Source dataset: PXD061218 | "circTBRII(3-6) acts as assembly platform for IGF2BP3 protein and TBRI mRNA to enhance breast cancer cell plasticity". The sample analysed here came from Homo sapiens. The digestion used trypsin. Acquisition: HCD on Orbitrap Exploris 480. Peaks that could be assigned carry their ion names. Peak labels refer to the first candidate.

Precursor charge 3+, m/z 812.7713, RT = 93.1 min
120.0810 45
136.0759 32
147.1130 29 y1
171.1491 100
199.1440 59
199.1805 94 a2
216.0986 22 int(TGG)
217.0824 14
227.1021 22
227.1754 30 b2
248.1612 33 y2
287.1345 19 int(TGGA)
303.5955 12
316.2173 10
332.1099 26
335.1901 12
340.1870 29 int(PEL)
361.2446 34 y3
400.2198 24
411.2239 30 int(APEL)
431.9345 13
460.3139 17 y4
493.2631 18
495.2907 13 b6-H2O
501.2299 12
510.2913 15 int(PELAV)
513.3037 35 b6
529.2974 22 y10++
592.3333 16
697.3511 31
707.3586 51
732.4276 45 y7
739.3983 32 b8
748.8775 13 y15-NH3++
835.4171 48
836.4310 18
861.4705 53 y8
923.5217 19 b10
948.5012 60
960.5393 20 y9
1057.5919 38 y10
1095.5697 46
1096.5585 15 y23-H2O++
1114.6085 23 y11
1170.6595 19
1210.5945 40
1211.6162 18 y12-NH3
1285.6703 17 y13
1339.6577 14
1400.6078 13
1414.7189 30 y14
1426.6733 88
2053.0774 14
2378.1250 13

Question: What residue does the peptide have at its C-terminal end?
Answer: Residue: lysine (K).

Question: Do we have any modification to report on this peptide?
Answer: No, none to report.

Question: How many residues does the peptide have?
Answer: 25 amino acid residues.

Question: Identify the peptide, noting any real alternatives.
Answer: IITGGAPELAVEGNGPVESNAVLTK - 0.99

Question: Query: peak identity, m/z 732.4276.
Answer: mz=732.4276; ion=y7; description=the last 7 residues (SNAVLTK), charge 1+

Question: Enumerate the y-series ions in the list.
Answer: y1, y2, y3, y4, y7, y8, y9, y10, y11, y13 and y14.

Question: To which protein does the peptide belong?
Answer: Cleavage stimulation factor subunit 3 (CSTF3, Q12996), residues 658 to 682.

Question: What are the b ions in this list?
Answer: b2, b6, b8 and b10.